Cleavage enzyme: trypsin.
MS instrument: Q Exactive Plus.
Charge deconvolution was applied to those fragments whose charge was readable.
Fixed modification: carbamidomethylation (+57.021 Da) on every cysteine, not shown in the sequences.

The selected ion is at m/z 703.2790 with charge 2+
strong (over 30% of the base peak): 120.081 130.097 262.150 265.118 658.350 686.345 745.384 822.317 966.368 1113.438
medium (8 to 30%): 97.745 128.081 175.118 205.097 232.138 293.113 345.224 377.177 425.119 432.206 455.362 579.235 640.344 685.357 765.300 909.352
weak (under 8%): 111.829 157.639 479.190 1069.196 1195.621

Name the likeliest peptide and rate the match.
EYFGSGGESDDSR
ID confidence: 0.99

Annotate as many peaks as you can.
{"imm. F": 120.081, "y1": 175.118, "int(FG)": 205.097, "y2": 262.150, "a2": 265.118, "b2": 293.113, "y3": 377.177, "b4-18": 479.190, "y5": 579.235, "y7": 765.300, "y8": 822.317, "y9": 909.352, "y10": 966.368, "y11": 1113.438}

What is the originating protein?
N-acetylmuramoyl-L-alanine amidase (SAMN05444388_10255, A0A1M6XRN2), residues 254 to 266.

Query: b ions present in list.
b2.